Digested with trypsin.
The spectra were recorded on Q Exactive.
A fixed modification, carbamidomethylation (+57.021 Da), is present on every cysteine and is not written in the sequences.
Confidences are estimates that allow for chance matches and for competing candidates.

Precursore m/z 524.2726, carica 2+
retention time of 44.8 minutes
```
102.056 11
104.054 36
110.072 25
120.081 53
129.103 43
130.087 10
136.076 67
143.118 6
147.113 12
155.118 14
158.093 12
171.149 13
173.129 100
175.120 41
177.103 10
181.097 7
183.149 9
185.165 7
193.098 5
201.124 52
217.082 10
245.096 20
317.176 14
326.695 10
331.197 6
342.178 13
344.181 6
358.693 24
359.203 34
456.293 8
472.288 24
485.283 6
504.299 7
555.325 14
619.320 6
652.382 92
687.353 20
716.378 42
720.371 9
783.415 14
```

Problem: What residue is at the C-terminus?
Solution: Arginine, written R.

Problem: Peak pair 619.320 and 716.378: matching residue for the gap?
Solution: Observed difference: 97.058. Matching residue: proline (P). Residue mass: 97.053.

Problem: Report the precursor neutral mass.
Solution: 1046.531 Da. Working: subtract the proton mass 1.00728 from the m/z, then multiply by 2.

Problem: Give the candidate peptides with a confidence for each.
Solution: SLMPM(+15.99)IPSR (prob. 99%)

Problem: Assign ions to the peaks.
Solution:
immonium M 104.05
y1-NH3 158.09
a2 173.13
y1 175.12
b2 201.12
int(PM(+15.99)) 245.10
y6-CH4SO 2+ 326.70
y3-NH3 342.18
y6 2+ 358.69
y3 359.20
y4 472.29
y5-CH4SO 555.33
y5 619.32
y6-CH4SO 652.38
y6 716.38
y7-CH4SO 783.42

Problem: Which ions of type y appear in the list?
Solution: y1, y3, y4, y5 and y6.

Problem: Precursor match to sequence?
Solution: Taking 524.2699 as the calculated m/z, the error equals +5.1 ppm.

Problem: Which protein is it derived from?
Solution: Polyribonucleotide nucleotidyltransferase (pnp, A0AA87NT67, Treponema medium), residues 408 to 416.

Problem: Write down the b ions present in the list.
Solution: b2.